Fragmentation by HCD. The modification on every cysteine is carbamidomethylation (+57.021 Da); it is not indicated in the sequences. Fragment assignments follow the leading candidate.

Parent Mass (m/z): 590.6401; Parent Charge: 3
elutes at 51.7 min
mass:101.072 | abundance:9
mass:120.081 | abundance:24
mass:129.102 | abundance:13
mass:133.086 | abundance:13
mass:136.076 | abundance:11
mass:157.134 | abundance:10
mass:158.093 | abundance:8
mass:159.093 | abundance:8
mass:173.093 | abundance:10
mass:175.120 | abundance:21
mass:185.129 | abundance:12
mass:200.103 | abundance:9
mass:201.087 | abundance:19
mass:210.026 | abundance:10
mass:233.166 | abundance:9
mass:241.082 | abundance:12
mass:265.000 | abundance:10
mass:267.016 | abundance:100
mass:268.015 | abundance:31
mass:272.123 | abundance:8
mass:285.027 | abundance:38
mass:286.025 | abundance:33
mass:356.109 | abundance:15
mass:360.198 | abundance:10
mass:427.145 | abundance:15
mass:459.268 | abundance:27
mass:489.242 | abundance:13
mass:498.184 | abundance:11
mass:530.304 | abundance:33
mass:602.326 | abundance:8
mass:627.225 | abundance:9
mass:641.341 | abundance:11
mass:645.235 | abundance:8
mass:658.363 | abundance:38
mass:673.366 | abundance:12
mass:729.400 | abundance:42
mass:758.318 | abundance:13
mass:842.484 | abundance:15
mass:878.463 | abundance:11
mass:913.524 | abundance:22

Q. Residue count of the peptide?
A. 17 residues in total.

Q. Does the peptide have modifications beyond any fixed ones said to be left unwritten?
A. The answer is no.

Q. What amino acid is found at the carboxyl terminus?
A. It is arginine (R).

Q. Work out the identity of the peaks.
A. 175.120: y(1) +R, 360.198: y(3) +NA, 459.268: y(4) +V, 530.304: y(5) +A, 658.363: y(6) +Q, 729.400: y(7) +A, 842.484: y(8) +L, 913.524: y(9) +A, 645.235: b(6), 758.318: b(7) +L, 158.093: y(1)-NH3, 641.341: y(6)-NH3, 241.082: b(2)-H2O, 356.109: b(3)-H2O, 427.145: b(4)-H2O, 498.184: b(5)-H2O, 627.225: b(6)-H2O, 157.134: internal-AL-CO, 173.093: internal-AE-CO, 185.129: internal-AL, 200.103: internal-AQ, 201.087: internal-AE, 272.123: internal-AAE, 101.072: immonium Q

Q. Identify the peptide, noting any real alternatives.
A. EEDAAELVALAQAVNAR - very strong

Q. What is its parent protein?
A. Ubiquitin-like modifier-activating enzyme 1 (UBA1, P22314), residues 352 to 368.

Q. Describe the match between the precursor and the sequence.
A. The theoretical value, m/z 590.6391, yields a relative error of +1.7 ppm.

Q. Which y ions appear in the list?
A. y1, y3, y4, y5, y6, y7, y8 and y9.

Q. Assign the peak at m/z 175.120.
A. m/z 175.120 is y(1): the last residue (R), charge 1+.